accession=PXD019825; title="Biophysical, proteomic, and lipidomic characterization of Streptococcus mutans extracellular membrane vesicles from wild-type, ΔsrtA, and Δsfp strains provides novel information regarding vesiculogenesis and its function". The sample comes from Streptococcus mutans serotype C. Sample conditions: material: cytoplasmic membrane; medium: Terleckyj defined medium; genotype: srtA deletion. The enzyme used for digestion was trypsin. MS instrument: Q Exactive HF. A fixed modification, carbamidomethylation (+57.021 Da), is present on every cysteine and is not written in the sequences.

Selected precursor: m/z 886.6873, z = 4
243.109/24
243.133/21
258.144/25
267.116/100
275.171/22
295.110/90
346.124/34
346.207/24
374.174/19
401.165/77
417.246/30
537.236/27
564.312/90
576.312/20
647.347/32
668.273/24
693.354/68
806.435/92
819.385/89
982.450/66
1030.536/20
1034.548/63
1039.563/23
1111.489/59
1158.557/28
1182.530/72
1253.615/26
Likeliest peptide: MYIEMIDETNQVSEEIKNQTLDILEFAAQK [90%]
Modifications: none
Theoretical neutral mass: 3542.7161 Da
Precursor mass error: +1.1 ppm
Backbone bonds with an ion: 10 of 29
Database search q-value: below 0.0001
Organism: Streptococcus mutans
Fragment annotation: 243.109 (int. NQ), 243.133 (int. IE), 258.144 (y2-NH3), 267.116 (a2), 275.171 (y2), 295.110 (b2), 346.124 (int. DET), 346.207 (y3), 374.174 (int. IEM), 417.246 (y4), 537.236 (b4), 564.312 (y5), 668.273 (b5), 693.354 (y6), 806.435 (y7), 1030.536 (y18-NH3++), 1034.548 (y9)